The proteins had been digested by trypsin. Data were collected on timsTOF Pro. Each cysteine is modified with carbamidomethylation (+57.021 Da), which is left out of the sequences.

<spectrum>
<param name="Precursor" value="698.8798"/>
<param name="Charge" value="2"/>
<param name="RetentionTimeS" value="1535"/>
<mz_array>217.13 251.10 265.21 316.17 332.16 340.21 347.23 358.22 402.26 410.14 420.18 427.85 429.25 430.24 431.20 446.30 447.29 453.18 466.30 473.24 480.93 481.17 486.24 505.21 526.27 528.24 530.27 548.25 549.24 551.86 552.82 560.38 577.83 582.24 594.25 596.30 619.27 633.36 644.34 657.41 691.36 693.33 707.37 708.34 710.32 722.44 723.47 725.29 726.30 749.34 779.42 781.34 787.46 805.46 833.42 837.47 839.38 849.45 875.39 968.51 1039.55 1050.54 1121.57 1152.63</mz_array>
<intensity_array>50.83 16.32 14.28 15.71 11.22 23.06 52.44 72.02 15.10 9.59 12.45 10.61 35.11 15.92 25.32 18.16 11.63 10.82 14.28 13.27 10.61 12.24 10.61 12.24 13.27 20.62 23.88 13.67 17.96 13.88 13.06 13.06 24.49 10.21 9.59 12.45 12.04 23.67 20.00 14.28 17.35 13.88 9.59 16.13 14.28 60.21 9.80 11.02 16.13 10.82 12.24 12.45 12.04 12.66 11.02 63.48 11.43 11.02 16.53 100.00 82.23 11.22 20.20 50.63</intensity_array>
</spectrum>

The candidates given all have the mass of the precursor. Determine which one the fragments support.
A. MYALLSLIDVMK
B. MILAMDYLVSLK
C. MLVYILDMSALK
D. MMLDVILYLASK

MILAMDYLVSLK, candidate B. For the b and y ions, the match counts are 2 for A, 11 for B, 2 for C and 1 for D.

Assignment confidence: near certain
Assignments:
217.13 a2
340.21 b3-H2O
347.23 y3
358.22 b3
410.14 internal MDY
429.25 b4
431.20 internal LAMD
446.30 y4
481.17 internal AMDY
633.36 y11++
722.44 y6
837.47 y7
968.51 y8
1039.55 y9
1050.54 b9
1152.63 y10